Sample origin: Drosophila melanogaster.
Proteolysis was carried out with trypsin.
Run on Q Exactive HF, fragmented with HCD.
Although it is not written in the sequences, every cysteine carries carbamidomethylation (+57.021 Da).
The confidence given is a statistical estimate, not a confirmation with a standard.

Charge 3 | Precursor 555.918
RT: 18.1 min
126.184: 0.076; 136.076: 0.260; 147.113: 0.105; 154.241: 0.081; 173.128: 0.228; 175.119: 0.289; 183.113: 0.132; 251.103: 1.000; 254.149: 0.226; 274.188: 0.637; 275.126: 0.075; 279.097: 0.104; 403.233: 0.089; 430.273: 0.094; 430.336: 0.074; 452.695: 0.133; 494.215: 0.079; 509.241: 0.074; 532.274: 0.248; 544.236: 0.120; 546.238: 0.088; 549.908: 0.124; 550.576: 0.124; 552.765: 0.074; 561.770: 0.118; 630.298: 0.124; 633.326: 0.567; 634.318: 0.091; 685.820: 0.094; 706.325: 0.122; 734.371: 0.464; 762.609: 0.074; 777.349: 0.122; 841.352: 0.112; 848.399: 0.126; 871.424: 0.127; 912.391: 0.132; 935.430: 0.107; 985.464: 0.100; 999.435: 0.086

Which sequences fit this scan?
  DYQHHNHTTEEVR | 99%

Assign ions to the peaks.
a2+ (251.103), y2+ (274.188), y5+ (633.326), y6+ (734.371), y1+ (175.119), imm. Y (136.076), y4+ (532.274), y7+ (871.424), prec-H2O+++ (549.908), y10++ (630.298), y9++ (561.770), b2+ (279.097), y8+ (985.464), y11-NH3++ (685.820), y3+ (403.233), int HH (275.126), y9-H2O++ (552.765)